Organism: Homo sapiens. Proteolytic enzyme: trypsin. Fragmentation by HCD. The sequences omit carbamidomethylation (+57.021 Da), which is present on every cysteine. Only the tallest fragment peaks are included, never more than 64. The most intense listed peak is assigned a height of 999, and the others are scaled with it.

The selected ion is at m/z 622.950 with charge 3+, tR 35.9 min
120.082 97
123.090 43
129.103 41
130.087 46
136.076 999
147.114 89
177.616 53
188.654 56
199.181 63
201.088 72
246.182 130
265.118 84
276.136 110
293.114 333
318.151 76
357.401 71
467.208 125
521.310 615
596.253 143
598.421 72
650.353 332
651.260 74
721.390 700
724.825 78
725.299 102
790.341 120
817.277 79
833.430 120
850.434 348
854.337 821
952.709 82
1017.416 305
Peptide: RYM[+15.9949]EEEYEAEFQVK (prob. 0.90)
PTMs: oxidation on M3; Explained intensity: 82%; Source protein: Activating transcription factor 7-interacting protein 1 (ATF7IP, Q6VMQ6); Protein positions: 571-584; Taxon: Homo sapiens; Precursor neutral mass: 1865.828 Da
Assignments: 147.114: y(1) +K, 246.182: y(2) +V, 521.310: y(4) +FQ, 650.353: y(5) +E, 721.390: y(6) +A, 850.434: y(7) +E, 467.208: b(3) +RYM[+15.9949], 596.253: b(4) +E, 725.299: b(5) +E, 854.337: b(6) +E, 129.103: y(1)-H2O, 130.087: y(1)-NH3, 790.341: b(6)-CH4SO, 201.088: EA internal, 265.118: EY-CO internal, 276.136: FQ internal, 293.114: EY internal, 120.082: imm F, 136.076: imm Y